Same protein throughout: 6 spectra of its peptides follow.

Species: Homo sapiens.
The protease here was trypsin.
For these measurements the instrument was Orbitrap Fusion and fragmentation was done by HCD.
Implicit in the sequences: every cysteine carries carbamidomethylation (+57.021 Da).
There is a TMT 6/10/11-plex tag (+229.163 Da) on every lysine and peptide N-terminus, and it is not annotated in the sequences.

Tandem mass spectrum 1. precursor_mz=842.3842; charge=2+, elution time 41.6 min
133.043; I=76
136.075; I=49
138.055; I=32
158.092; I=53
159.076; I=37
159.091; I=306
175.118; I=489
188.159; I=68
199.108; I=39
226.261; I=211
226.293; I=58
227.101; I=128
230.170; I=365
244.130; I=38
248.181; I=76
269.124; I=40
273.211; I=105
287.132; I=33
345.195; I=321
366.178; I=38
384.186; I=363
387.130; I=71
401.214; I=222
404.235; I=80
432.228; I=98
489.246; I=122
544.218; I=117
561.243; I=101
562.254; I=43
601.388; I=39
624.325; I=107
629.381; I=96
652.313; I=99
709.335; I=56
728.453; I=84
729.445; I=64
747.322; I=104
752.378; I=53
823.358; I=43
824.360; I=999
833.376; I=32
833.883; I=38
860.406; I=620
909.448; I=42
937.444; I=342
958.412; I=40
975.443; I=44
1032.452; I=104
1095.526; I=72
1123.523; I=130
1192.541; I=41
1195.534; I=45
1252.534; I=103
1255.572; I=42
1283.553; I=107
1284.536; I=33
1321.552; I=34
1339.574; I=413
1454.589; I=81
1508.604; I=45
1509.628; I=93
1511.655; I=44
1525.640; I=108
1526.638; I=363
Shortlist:
1. DSGYGDIWCPER 99%
Fragment annotation: 133.043: imm. C(cam) | 136.075: imm. Y | 158.092: y(1)-NH3 | 159.091: imm. W | 175.118: y(1) | 199.108: int(PE-CO) | 227.101: int(PE) | 230.170: whole tag | 287.132: y(2)-NH3 | 345.195: b(1) | 384.186: y(3)-NH3 | 387.130: int(CPE) | 401.214: y(3) | 404.235: a(2) | 432.228: b(2) | 489.246: b(3) | 544.218: y(4)-NH3 | 561.243: y(4) | 652.313: b(4) | 709.335: b(5) | 747.322: y(5) | 824.360: b(6) | 833.376: precursor-H2O 2+ | 833.883: precursor-H2O 2+ 13C | 860.406: y(6) | 909.448: a(7) | 937.444: b(7) | 958.412: y(7)-NH3 | 1032.452: y(8) | 1095.526: a(8) | 1123.523: b(8) | 1252.534: y(10) | 1283.553: b(9) | 1321.552: y(11)-H2O | 1339.574: y(11)

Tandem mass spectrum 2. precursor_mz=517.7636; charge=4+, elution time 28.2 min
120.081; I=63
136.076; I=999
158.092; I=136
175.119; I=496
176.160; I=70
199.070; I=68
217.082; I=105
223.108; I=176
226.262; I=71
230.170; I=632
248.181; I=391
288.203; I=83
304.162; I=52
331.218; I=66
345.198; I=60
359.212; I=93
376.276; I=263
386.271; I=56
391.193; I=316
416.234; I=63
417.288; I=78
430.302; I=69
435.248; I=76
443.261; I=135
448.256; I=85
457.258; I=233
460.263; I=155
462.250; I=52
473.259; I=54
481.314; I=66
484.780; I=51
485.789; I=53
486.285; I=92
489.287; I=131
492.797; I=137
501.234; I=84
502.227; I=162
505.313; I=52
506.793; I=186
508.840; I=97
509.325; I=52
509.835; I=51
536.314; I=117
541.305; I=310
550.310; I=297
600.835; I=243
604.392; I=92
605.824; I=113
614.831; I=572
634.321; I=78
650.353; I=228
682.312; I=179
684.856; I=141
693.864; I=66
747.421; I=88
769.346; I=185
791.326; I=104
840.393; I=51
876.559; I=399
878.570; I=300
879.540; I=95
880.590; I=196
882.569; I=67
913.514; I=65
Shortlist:
1. RPPTMTVSEASYQSER 99%
Fragment annotation: 136.076: imm. Y | 158.092: y(1)-NH3 | 175.119: y(1) | 199.070: int(SE-H2O) | 217.082: int(SE) | 230.170: whole tag | 304.162: y(2) | 386.271: b(1) | 391.193: y(3) | 448.256: b(6)-H2O 2+ | 457.258: b(6) 2+ | 502.227: y(4)-NH3 | 506.793: b(7) 2+ | 541.305: b(8)-H2O 2+ | 550.310: b(8) 2+ | 605.824: b(9)-H2O 2+ | 614.831: b(9) 2+ | 650.353: b(10) 2+ | 682.312: y(5) | 684.856: b(11)-H2O 2+ | 693.864: b(11) 2+ | 769.346: y(6) | 840.393: y(7) | 913.514: b(6)

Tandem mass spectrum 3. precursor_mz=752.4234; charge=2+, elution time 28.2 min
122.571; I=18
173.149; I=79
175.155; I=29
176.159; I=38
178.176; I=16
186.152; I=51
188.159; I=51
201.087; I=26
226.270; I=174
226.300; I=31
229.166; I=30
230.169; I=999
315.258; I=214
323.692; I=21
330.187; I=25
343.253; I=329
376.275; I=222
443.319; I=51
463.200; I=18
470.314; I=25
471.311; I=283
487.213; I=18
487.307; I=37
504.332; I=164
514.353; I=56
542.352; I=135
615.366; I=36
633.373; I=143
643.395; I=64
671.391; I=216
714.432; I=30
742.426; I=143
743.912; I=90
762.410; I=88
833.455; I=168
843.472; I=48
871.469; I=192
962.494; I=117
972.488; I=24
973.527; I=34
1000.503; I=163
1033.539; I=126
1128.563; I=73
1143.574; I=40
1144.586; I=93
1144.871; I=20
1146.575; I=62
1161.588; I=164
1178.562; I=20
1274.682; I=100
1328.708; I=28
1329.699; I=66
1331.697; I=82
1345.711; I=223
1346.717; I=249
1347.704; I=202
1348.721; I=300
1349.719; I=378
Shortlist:
1. LQAEAEEQK 99%
Fragment annotation: 201.087: int(AE) | 230.169: whole tag | 315.258: a(1) | 343.253: b(1) | 376.275: y(1) | 443.319: a(2) | 471.311: b(2) | 487.307: y(2)-NH3 | 504.332: y(2) | 514.353: a(3) | 542.352: b(3) | 615.366: y(3)-H2O | 633.373: y(3) | 643.395: a(4) | 671.391: b(4) | 714.432: a(5) | 742.426: b(5) | 743.912: precursor-NH3 2+ | 762.410: y(4) | 833.455: y(5) | 843.472: a(6) | 871.469: b(6) | 962.494: y(6) | 1000.503: b(7) | 1033.539: y(7) | 1128.563: b(8) | 1143.574: y(8)-H2O | 1161.588: y(8)

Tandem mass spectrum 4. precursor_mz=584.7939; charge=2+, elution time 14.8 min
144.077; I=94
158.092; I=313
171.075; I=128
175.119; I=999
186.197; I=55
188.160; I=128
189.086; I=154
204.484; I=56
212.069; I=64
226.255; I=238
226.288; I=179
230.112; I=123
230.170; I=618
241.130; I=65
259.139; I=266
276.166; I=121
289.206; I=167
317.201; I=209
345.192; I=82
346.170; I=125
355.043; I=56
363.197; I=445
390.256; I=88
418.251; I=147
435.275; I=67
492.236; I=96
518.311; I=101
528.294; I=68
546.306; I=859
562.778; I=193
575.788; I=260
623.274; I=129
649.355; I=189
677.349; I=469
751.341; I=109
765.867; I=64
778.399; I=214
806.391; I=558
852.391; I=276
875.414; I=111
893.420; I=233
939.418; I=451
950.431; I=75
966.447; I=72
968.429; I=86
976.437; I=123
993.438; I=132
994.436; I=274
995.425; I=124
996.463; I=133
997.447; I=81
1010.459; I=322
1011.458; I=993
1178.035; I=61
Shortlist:
1. STQMESTR 99%
Fragment annotation: 158.092: y(1)-NH3 | 171.075: int(ST-H2O) | 175.119: y(1) | 189.086: int(ST) | 230.112: int(TQ) | 230.170: whole tag | 259.139: y(2)-NH3 | 276.166: y(2) | 289.206: a(1) | 317.201: b(1) | 345.192: y(3)-H2O | 346.170: y(3)-NH3 | 363.197: y(3) | 390.256: a(2) | 418.251: b(2) | 492.236: y(4) | 518.311: a(3) | 528.294: b(3)-H2O | 546.306: b(3) | 575.788: precursor-H2O 2+ | 623.274: y(5) | 649.355: a(4) | 677.349: b(4) | 751.341: y(6) | 778.399: a(5) | 806.391: b(5) | 852.391: y(7) | 875.414: b(6)-H2O | 893.420: b(6)

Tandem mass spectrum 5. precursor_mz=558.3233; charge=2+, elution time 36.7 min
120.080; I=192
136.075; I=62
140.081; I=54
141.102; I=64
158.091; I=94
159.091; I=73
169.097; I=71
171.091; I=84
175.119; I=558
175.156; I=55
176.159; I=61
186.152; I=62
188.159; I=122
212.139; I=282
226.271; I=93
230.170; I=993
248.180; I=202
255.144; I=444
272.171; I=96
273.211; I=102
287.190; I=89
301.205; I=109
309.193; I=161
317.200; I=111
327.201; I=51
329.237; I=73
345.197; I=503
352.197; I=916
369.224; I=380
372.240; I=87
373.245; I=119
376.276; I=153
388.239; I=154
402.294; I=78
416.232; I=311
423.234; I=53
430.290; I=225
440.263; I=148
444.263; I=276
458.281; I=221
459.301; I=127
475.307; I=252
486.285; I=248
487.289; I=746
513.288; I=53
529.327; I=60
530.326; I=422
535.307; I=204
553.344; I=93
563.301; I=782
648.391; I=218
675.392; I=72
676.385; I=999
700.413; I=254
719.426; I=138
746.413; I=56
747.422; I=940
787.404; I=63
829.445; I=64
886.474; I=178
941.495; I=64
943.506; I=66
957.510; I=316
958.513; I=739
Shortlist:
1. GEFLAPPR 99%
Fragment annotation: 120.080: imm. F | 141.102: int(AP-CO) | 158.091: y(1)-NH3 | 169.097: int(AP) | 175.119: y(1) | 230.170: whole tag | 255.144: y(2)-NH3 | 272.171: y(2) | 287.190: b(1) | 352.197: y(3)-NH3 | 369.224: y(3) | 388.239: a(2) | 416.232: b(2) | 423.234: y(4)-NH3 | 440.263: y(4) | 535.307: a(3) | 553.344: y(5) | 563.301: b(3) | 648.391: a(4) | 676.385: b(4) | 700.413: y(6) | 719.426: a(5) | 747.422: b(5)

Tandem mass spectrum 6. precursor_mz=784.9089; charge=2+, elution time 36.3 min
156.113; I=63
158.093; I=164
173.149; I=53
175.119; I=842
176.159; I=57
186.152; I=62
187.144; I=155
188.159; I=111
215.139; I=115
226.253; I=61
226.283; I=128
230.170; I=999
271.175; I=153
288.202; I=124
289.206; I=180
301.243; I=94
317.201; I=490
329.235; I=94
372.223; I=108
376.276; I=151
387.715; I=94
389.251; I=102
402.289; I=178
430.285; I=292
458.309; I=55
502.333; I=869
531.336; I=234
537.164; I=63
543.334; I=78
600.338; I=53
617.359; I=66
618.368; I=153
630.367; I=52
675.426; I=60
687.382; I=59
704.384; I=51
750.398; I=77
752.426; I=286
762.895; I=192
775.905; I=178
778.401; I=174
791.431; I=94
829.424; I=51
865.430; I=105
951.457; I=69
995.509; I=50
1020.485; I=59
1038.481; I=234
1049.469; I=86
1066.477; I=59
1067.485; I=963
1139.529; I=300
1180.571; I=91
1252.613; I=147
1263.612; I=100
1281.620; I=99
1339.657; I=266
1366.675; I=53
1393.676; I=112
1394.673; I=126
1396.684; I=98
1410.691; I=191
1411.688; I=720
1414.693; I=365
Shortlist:
1. SLTSCSSDITLR 99%
Fragment annotation: 158.093: y(1)-NH3 | 175.119: y(1) | 187.144: int(LT-CO) | 215.139: int(LT) | 230.170: whole tag | 271.175: y(2)-NH3 | 288.202: y(2) | 289.206: a(1) | 317.201: b(1) | 372.223: y(3)-NH3 | 389.251: y(3) | 402.289: a(2) | 430.285: b(2) | 502.333: y(4) | 531.336: b(3) | 600.338: y(5)-NH3 | 617.359: y(5) | 618.368: b(4) | 704.384: y(6) | 750.398: a(5) | 775.905: precursor-H2O 2+ | 778.401: b(5) | 791.431: y(7) | 865.430: b(6) | 951.457: y(8) | 1020.485: y(9)-H2O | 1038.481: y(9) | 1049.469: b(8)-H2O | 1067.485: b(8) | 1139.529: y(10) | 1180.571: b(9) | 1252.613: y(11) | 1263.612: b(10)-H2O | 1281.620: b(10)

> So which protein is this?
LIM domain only protein 7 (LMO7, Q8WWI1).